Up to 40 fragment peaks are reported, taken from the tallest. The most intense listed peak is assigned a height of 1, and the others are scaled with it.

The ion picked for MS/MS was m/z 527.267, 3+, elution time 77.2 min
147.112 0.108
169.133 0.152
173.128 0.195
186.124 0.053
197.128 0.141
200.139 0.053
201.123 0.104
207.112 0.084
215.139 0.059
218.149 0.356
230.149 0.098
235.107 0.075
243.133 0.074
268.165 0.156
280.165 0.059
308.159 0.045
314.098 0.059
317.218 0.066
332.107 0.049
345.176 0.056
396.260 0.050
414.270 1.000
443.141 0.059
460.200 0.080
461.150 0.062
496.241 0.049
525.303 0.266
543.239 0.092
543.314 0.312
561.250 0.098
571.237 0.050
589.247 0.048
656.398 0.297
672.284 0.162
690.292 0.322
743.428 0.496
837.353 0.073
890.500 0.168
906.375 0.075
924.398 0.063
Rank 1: TKDDTEFSLEPVAK (99%)
Mods: none
Taxon: Bdellovibrio bacteriovorus
Precursor neutral mass: 1578.779 Da
Assignments:
414.270  y4
743.428  y7
218.149  y2
690.292  b6
543.314  y5
656.398  y6
525.303  y5-H2O
890.500  y8
672.284  b6-H2O
268.165  PVA internal
169.133  PV-CO internal
197.128  PV internal
147.112  y1
201.123  y2-NH3
561.250  b5
230.149  b2
543.239  b5-H2O
207.112  FS-CO internal
460.200  b4
235.107  FS internal
906.375  b8-H2O
243.133  LE internal
837.353  b7
317.218  y3
924.398  b8
461.150  DDTE internal
314.098  DDT-H2O internal
215.139  LE-CO internal
345.176  b3
200.139  y2-H2O
396.260  y4-H2O
332.107  DDT internal

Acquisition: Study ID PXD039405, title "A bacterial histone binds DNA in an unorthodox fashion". Sample details: organism: Bdellovibrio bacteriovorus; material: cells; extract: whole cell extract; method: Q Exactive, HCD, 120 min gradient. Enzyme used for proteolysis: trypsin. Fragment ions were generated by HCD.